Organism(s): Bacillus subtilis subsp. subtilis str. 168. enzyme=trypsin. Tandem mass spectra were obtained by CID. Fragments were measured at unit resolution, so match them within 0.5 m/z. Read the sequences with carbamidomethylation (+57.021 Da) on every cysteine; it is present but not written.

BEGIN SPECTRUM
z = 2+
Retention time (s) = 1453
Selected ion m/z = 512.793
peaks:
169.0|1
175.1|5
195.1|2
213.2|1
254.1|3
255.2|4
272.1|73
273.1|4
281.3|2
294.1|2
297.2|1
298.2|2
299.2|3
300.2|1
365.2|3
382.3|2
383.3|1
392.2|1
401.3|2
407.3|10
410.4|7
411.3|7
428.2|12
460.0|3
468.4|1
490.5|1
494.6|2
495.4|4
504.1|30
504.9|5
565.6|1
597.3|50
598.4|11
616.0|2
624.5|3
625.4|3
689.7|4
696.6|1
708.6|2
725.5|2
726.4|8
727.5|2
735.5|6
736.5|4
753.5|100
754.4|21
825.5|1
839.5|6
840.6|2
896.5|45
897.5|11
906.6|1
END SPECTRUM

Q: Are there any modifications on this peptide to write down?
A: No, nothing to report.

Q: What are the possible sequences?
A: {"KGLEPVEPR": "99%"}

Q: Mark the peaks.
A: 175.1 = y1, 254.1 = y2-H2O, 255.2 = y2-NH3, 272.1 = y2, 299.2 = b3, 401.3 = y3, 410.4 = b4-H2O, 428.2 = b4, 504.1 = precursor-H2O^2+, 597.3 = y5, 598.4 = y5 iso1, 624.5 = b6, 726.4 = y6, 727.5 = y6 iso1, 735.5 = b7-H2O, 753.5 = b7, 754.4 = b7 iso1, 839.5 = y7, 840.6 = y7 iso1, 896.5 = y8, 897.5 = y8 iso1

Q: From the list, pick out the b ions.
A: b3, b4, b6 and b7.

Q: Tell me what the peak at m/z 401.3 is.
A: Assignment for m/z 401.3: y3, i.e. the last 3 residues (EPR), charge 1+.

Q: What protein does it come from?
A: Citrate synthase 2 (citZ, P39120), residues 139 to 147.